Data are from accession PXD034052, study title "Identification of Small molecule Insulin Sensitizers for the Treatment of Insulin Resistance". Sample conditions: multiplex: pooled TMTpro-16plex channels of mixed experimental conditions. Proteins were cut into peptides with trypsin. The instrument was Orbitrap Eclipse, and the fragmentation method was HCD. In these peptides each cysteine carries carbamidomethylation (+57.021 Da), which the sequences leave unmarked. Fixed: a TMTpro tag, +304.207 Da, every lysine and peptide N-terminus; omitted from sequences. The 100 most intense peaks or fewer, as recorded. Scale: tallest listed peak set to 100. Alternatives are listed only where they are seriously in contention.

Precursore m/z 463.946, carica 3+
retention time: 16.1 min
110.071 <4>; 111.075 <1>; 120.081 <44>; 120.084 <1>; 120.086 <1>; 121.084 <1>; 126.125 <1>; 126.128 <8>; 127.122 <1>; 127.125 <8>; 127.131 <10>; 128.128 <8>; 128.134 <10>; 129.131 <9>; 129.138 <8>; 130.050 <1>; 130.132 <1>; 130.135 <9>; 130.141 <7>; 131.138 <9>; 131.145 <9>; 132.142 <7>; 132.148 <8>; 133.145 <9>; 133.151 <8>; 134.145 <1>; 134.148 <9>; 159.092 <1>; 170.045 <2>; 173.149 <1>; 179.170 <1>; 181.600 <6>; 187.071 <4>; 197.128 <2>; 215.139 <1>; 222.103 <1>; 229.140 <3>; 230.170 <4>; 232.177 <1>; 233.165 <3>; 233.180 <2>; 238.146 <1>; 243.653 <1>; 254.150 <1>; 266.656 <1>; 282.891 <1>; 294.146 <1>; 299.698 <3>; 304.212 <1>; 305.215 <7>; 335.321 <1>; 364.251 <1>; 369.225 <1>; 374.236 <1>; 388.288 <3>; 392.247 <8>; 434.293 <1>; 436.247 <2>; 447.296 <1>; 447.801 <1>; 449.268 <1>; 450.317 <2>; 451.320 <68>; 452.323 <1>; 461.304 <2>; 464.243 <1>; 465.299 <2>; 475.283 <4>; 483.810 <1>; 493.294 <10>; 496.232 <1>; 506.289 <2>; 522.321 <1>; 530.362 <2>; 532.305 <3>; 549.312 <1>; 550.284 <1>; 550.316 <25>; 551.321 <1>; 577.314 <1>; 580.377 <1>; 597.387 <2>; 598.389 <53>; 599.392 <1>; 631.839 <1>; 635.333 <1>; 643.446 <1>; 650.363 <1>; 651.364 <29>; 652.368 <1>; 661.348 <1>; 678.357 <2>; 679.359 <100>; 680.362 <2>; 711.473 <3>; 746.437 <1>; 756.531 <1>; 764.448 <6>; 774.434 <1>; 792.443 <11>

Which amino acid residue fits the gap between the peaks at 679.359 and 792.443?
Subtraction gives 113.084, which matches the residue mass of leucine or isoleucine (L/I) (113.084).

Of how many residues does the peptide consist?
A total of 7 residues.

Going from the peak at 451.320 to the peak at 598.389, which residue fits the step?
Gap: 147.069 | Match: phenylalanine (F) | Residue mass: 147.068

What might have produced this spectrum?
STGEIFK 99%

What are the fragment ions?
immonium F 120.081; immonium F iso1 121.084; reporter ion 126.125; reporter ion 126.128; reporter ion 127.122; reporter ion 127.125; reporter ion 127.131; reporter ion 128.128; reporter ion 128.134; reporter ion 129.131; reporter ion 129.138; reporter ion 130.132; reporter ion 130.135; reporter ion 130.141; reporter ion 131.138; reporter ion 131.145; reporter ion 132.142; reporter ion 132.148; reporter ion 133.145; reporter ion 133.151; reporter ion 134.145; reporter ion 134.148; internal GE 187.071; y2(2+) 299.698; intact tag 305.215; a1 364.251; b1 392.247; y1-NH3 434.293; y5(2+) 449.268; y1 451.320; y1 iso1 452.323; b2-H2O 475.283; b2 493.294; a3 522.321; b3-H2O 532.305; b3 550.316; b3 iso1 551.321; y2-H2O 580.377; y2 598.389; y2 iso1 599.392; a4 651.364; a4 iso1 652.368; b4-H2O 661.348; b4 679.359; b4 iso1 680.362; y3 711.473; a5 764.448; b5-H2O 774.434; b5 792.443

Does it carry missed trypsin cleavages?
Count: 0.

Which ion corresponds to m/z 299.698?
m/z 299.698 is assigned as y2(2+), that is, the last 2 residues (FK), charge 2+.

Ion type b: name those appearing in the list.
b1, b2, b3, b4 and b5.

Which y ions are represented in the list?
y1, y2, y3 and y5.